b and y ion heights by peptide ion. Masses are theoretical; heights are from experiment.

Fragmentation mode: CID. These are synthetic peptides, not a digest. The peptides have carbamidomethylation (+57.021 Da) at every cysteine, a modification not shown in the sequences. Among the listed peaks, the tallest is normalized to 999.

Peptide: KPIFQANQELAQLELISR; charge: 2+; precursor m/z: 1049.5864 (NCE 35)
929.541: 999 = y8
1484.807: 985 = y13
1759.934: 930 = y15
1413.770: 874 = y12
1171.668: 763 = y10
1042.625: 611 = y9
858.504: 541 = y7
1612.865: 527 = y14
730.446: 500 = y6
1299.727: 486 = y11
488.319: 472 = y4
985.539: 416 = y17^2
617.362: 347 = y5
1169.631: 278 = b10
1240.668: 278 = b11
486.307: 250 = b4
685.403: 250 = b6
927.505: 222 = b8
1368.727: 222 = b12
1610.854: 208 = b14
614.366: 180 = b5
799.446: 180 = b7
1481.811: 166 = b13
1873.018: 153 = y16
375.235: 139 = y3
1837.022: 139 = b16
880.471: 125 = y15^2
1056.547: 125 = b9
339.239: 97 = b3
1723.938: 97 = b15
1970.071: 55 = y17
650.367: 42 = y11^2
937.013: 42 = y16^2
1924.054: 42 = b17
521.816: 28 = y9^2
684.867: 28 = b12^2
741.409: 28 = b13^2
862.473: 28 = b15^2
919.015: 28 = b16^2
620.838: 14 = b11^2
742.907: 14 = y13^2
805.930: 14 = b14^2
806.936: 14 = y14^2

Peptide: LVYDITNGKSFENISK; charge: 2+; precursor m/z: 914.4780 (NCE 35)
1224.622: 999 = y11
808.402: 989 = y14^2
824.415: 829 = y7
1009.531: 629 = y9
1123.574: 509 = y10
726.870: 360 = y13^2
841.425: 310 = b15^2
1337.706: 280 = y12
669.357: 260 = y12^2
857.936: 260 = y15^2
491.250: 240 = b4
1594.811: 240 = b14
737.383: 210 = y6
1367.684: 200 = b12
461.272: 190 = y4
741.367: 190 = b13^2
952.510: 190 = y8
876.446: 170 = b8
819.425: 160 = b7
1452.733: 120 = y13
1481.727: 120 = b13
604.334: 110 = b5
705.382: 110 = b6
797.909: 110 = b14^2
1004.541: 110 = b9
1238.642: 100 = b11
590.314: 90 = y5
1091.573: 80 = b10
1615.796: 80 = y14
505.269: 70 = y9^2
612.815: 70 = y11^2
684.346: 70 = b12^2
347.229: 60 = y3
1681.843: 60 = b15
376.223: 30 = b3
546.290: 30 = b10^2
562.291: 30 = y10^2
502.774: 10 = b9^2

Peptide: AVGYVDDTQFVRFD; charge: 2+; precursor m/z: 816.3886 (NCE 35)
437.214: 999 = y3
676.336: 659 = b12^2
1195.563: 649 = b11
1142.511: 509 = y9
749.870: 420 = b13^2
683.351: 370 = y5
1241.580: 320 = y10
536.283: 250 = y4
1096.495: 190 = b10
1351.664: 160 = b12
1027.484: 130 = y8
391.198: 120 = b4
731.336: 120 = y12^2
912.457: 120 = y7
490.266: 110 = b5
949.426: 110 = b9
720.320: 80 = b7
281.113: 70 = y2
1461.664: 60 = y12
605.293: 50 = b6
702.825: 50 = y11^2
780.870: 50 = y13^2
621.293: 30 = y10^2
1404.643: 10 = y11

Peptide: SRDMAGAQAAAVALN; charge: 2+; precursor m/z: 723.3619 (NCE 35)
657.335: 999 = b14^2
600.793: 629 = b13^2
1129.542: 410 = b12
565.275: 400 = b12^2
1030.474: 180 = b11
1200.579: 160 = b13
959.436: 140 = b10
515.740: 120 = b11^2
888.399: 90 = b9
817.362: 80 = b8
317.182: 70 = y3
416.250: 50 = y4
487.287: 50 = y5
558.325: 50 = y6
246.145: 40 = y2
480.222: 40 = b10^2
689.304: 40 = b7
629.362: 30 = y7
490.208: 20 = b4
561.245: 20 = b5
618.266: 20 = b6
757.420: 20 = y8